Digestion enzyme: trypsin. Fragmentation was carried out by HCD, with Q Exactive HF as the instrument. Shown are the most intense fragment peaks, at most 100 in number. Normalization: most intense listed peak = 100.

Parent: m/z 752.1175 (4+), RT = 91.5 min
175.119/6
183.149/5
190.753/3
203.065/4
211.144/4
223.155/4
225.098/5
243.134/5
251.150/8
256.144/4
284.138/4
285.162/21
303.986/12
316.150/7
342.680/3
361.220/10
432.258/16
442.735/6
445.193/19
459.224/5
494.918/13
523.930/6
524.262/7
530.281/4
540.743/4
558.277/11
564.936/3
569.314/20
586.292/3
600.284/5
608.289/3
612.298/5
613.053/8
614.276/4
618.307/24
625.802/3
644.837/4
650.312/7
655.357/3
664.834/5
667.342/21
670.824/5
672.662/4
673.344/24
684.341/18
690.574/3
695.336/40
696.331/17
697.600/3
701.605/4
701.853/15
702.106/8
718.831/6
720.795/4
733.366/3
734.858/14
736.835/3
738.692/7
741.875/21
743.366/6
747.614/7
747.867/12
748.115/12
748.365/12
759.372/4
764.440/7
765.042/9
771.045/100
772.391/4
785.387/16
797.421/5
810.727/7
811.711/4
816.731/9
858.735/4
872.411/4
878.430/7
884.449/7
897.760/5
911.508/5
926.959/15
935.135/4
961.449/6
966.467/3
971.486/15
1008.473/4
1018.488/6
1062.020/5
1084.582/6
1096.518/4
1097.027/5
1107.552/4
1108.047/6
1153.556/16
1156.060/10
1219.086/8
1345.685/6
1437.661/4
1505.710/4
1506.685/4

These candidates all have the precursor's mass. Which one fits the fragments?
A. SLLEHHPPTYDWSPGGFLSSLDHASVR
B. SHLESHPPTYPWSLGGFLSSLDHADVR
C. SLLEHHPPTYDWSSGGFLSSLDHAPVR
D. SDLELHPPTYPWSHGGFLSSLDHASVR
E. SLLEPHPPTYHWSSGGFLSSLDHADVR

SDLELHPPTYPWSHGGFLSSLDHASVR, listed as D.

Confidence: firm
Ion assignments: 175.119 (y1), 203.065 (b2), 223.155 (internal-LH-CO), 225.098 (internal-SH), 243.134 (internal-LE), 251.150 (internal-LH), 256.144 (internal-PW-CO), 284.138 (internal-PW), 285.162 (y5++), 316.150 (b3), 342.680 (y6++), 361.220 (y3), 432.258 (y4), 442.735 (y8++), 445.193 (b4), 459.224 (internal-PPTY), 494.918 (y14+++), 523.930 (y15+++), 524.262 (y15+++ 13C), 530.281 (a5), 558.277 (b5), 569.314 (y5), 618.307 (y17+++), 625.802 (b11++), 644.837 (y12++), 664.834 (y13-NH3++), 667.342 (a6), 672.662 (y18+++), 673.344 (y13++), 684.341 (y6), 695.336 (b6), 701.605 (y25++++), 733.366 (y14-NH3++), 738.692 (y20+++), 741.875 (y14++), 747.614 (precursor-H2O++++), 747.867 (precursor-NH3++++), 748.115 (precursor-NH3++++ 13C), 748.365 (precursor-NH3++++ 13C2), 771.045 (y21+++), 785.387 (y15++), 797.421 (y7), 816.731 (y22+++), 858.735 (b23+++), 878.430 (y16++), 884.449 (y8), 926.959 (y17++), 935.135 (y25+++), 961.449 (b17++), 971.486 (y9), 1008.473 (y18++), 1084.582 (y10), 1107.552 (y20++), 1108.047 (y20++ 13C), 1153.556 (b10), 1156.060 (y21++), 1219.086 (b22++), 1345.685 (y13), 1505.710 (b13-H2O)